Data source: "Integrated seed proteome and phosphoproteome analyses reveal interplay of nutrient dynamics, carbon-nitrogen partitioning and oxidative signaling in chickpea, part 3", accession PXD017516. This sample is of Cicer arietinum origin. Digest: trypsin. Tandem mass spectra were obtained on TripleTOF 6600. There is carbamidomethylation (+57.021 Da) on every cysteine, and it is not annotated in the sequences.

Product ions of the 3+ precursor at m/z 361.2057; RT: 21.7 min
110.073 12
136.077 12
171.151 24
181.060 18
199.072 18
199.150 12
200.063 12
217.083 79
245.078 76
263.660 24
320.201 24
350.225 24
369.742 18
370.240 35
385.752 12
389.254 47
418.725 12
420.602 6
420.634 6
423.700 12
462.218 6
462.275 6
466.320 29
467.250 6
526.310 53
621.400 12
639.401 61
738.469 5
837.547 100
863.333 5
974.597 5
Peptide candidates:
1. DEVVIHTIR	confident, 99%
Formula: C47H80N14O15 | Calculated monoisotopic mass: 1080.5928 Da | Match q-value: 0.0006 | Protein match: ubiquitinyl hydrolase 1 (LOC101500491, A0A1S2XMW1) | Measured neutral mass: 1080.595 Da | Order not shown by the fragments: D1-E2, T7-R9
Assigned peaks:
837.547,y7
217.083,a2
245.078,b2
639.401,y5
526.310,y4
389.254,y3
263.660,y4++
320.201,y5++
369.742,y6++
110.073,imm. H
738.469,y6